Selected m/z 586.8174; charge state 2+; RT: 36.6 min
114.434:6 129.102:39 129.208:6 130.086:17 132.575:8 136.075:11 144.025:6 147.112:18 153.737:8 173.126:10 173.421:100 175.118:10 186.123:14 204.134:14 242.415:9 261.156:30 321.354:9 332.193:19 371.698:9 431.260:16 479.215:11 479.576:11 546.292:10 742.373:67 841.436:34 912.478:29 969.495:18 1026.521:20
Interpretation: [Formyl]-SIREIDVAGGK
Confidence in the match: moderate
Also possible: S[Formyl]IREIDVAGGK (very low)
Localization is not certain.
Protein match: Small ribosomal subunit protein eS7A (RPS7A, P26786)
Taxon: Saccharomyces cerevisiae
Peak identities (best match):
b6	742.373
y1-H2O	129.102
b7	841.436
y3	261.156
b8	912.478
b10	1026.521
y4	332.193
y1	147.112
b9	969.495
y1-NH3	130.086
y5	431.260
y2-H2O	186.123
y2	204.134
y6	546.292

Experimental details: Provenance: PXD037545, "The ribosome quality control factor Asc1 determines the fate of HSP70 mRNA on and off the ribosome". Taxon: Saccharomyces cerevisiae. The study asks how the ribosome quality control factor Asc1 controls the fate of HSP70 mRNA, and which proteins interact with Asc1. FLAG-tagged Asc1 was immunoprecipitated from yeast grown under heat shock or basal conditions and the co-purifying proteins were identified by LC-MS/MS. Only one heat-shock immunoprecipitation run is in this dataset. The sample: strain: BY4741; material: cell lysate; genotype: Asc1-3xFLAG tagged; treatment: heat shock 42°C; time: 1 h; medium: YPD; extract: anti-FLAG immunoprecipitation. Digestion: trypsin. Note that the instrument was Orbitrap Fusion.